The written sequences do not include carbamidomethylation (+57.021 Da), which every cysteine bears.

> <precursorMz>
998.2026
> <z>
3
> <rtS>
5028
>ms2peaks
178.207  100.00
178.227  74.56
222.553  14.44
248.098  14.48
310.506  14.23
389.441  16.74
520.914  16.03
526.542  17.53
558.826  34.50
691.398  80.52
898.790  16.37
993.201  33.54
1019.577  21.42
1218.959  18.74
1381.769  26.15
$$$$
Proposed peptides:
1. QFFLQFHFKMEKPPAPPSLPAGPPGVK (tentative, 60%)
Assigned peaks: 1019.577 is y11+ | 558.826 is y12++ +P | 1381.769 is y15+ +PPA | 691.398 is y15++

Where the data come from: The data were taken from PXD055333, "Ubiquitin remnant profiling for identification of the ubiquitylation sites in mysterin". The sample under study is from Homo sapiens. Sample conditions: strain: HEK293T; material: cells; genotype: mysterin RING finger and RZ finger mutant (H4014N/H4509A) overexpression; extract: K-ε-GG ubiquitin remnant peptide enrichment. The sample was digested using trypsin. Fragment spectra were generated by HCD and measured on Orbitrap Fusion Lumos.